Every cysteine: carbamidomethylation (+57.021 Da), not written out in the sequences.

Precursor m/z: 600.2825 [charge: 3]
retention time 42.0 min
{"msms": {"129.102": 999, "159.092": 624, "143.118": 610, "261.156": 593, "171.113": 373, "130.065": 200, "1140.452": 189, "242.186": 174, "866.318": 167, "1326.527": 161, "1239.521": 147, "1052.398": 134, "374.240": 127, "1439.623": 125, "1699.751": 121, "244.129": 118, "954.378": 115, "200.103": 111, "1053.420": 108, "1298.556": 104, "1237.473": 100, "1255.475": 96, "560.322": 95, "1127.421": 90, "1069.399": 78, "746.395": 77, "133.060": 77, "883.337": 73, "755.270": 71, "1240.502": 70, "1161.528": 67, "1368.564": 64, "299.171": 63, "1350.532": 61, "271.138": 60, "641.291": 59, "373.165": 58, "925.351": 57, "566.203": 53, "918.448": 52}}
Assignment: VAQAMHDQGDWWIKN, probability 99%
Mods: none
Formula: C80H115N23O23S
Monoisotopic mass: 1797.8257 Da
Matched intensity: 54%
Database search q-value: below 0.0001
Observed mass: 1797.826 Da
Stretches of unproven order: A4-H6, D7-Q8, G9-D10
Peak labels:
* 133.060 = y1
* 143.118 = a2
* 159.092 = W immonium
* 171.113 = b2
* 200.103 = internal AQ
* 242.186 = internal IK
* 244.129 = y2-NH3
* 261.156 = y2
* 271.138 = internal AQA
* 299.171 = b3
* 373.165 = internal WW
* 374.240 = y3
* 560.322 = y4
* 641.291 = y10-NH3++
* 746.395 = y5
* 918.448 = y7
* 1161.528 = y9
* 1239.521 = b11
* 1699.751 = y14

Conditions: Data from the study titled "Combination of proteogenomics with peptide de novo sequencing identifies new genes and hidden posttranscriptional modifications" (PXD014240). Species: Sordaria macrospora. Sample details: strain: R19027 (wild type); genotype: wild type; genome: PRJNA391581; material: mycelium; time: 7 days; medium: BMM liquid medium; method: trypsin digestion, pH 8. The proteins were cleaved with trypsin.